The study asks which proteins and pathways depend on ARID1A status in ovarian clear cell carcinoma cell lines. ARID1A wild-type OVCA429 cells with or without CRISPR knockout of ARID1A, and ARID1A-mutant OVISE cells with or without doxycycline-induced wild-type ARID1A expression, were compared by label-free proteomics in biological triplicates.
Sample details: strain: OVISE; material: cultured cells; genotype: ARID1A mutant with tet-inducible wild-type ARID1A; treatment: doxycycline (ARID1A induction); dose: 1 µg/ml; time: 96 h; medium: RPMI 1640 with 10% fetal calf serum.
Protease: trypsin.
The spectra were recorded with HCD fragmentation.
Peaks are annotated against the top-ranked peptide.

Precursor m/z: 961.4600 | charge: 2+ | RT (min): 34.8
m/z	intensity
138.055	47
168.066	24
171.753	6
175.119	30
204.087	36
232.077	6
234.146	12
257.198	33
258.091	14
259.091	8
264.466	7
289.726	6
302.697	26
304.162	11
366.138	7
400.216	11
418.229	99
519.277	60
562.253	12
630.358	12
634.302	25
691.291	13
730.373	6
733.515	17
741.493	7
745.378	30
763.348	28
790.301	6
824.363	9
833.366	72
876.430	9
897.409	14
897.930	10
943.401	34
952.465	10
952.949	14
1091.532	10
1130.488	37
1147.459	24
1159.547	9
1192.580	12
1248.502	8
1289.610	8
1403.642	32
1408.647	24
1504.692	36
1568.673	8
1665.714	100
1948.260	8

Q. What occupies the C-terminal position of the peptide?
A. Lysine, K.

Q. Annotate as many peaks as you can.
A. 234.146 [y2+ +SK]; 418.229 [y4+ +PS]; 519.277 [y5+ +T]; 634.302 [y6+ +D]; 763.348 [y7+ +E]; 876.430 [y8+ +I]; 1091.532 [y10+ +SQ]; 1192.580 [y11+ +T]; 1408.647 [y13+ +SE]; 1568.673 [y14+ +C[+57.0215]]; 1665.714 [y15+ +P]; 833.366 [y15++]; 897.409 [y16++ +K]; 257.198 [b2+ +KK]; 1403.642 [b12+]; 1504.692 [b13+ +T]; 400.216 [y4-H2O+]; 824.363 [y15-H2O++]; 952.465 [p-H2O++]; 952.949 [p-NH3++]; 258.091 [int PC[+57.0215]]

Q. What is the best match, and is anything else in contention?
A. KKPC[+57.0215]SETSQIEDTPSSK
Estimated confidence: 99%